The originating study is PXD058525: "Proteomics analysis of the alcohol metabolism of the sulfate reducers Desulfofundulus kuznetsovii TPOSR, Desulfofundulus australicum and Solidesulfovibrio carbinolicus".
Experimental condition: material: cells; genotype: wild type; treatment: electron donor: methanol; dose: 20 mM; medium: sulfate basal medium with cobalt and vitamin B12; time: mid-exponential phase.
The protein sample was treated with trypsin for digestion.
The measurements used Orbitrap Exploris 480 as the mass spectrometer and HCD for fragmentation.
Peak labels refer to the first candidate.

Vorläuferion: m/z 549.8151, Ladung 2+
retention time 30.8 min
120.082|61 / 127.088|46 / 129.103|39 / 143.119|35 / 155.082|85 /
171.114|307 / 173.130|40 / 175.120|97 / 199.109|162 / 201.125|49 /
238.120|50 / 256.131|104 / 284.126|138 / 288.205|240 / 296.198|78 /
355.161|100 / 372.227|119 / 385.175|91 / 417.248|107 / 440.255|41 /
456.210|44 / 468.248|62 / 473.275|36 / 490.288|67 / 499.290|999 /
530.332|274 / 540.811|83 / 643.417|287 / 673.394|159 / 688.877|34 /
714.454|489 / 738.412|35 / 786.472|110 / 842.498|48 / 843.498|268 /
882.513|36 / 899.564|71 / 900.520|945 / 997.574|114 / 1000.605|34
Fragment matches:
- 175.120: y1
- 288.205: y2
- 417.248: y3
- 530.332: y4
- 643.417: y5
- 714.454: y6
- 843.498: y7
- 900.520: y8
- 997.574: y9
- 499.290: y9²⁺
- 199.109: b2
- 256.131: b3
- 385.175: b4
- 456.210: b5
- 882.513: y8-H2O
- 490.288: y9-H2O²⁺
- 238.120: b3-H2O
- 171.114: a2
- 540.811: prec-H2O²⁺
- 127.088: PG-CO internal
- 155.082: PG internal
- 284.126: PGE internal
- 355.161: PGEA internal
- 468.248: PGEAL internal
Sequences that fit: {"TPGEALLELR": 0.99}
Error: +6.9 ppm
Bond coverage: 9 of 9
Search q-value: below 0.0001
Measured neutral mass: 1097.616 Da
Probably co-isolated: VTLLSLTPAGK, charge 2, m/z 550.34; its peaks: b2 201.125, y4 372.227, y5 473.275, y7 673.394, y8 786.472, y9 899.564, y10 1000.605